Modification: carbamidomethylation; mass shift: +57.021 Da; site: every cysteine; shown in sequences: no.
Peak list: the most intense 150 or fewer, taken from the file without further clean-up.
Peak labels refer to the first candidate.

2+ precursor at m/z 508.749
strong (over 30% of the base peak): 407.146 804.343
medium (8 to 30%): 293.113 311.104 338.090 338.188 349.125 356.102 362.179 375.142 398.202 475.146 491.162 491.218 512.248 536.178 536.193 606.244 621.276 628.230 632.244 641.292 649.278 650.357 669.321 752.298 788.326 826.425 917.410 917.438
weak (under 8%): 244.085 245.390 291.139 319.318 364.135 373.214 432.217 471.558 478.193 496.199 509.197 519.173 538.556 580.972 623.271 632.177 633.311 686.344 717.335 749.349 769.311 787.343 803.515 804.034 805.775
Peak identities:
398.202	y3
512.248	y4
641.292	y5
804.343	y6
917.438	y7
623.271	y5-H2O
Match: VIYENEIH
Confidence: 99%
Other possibilities: -
PTMs: none
Elemental formula: C46H69N11O15
Calculated monoisotopic mass: 1015.4975 Da
Cleavages seen: 5 of 7
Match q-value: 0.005
Protein: Zona pellucida sperm-binding protein 2 (Zp2, P20239)
Protein positions: 428-435
Organism: Mus musculus
Specificity: one end was not made by the enzyme

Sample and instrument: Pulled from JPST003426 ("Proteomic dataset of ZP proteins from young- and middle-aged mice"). The sample material stems from Mus musculus. The sample: material: zona pellucida from MII oocytes. The proteins had been digested by trypsin.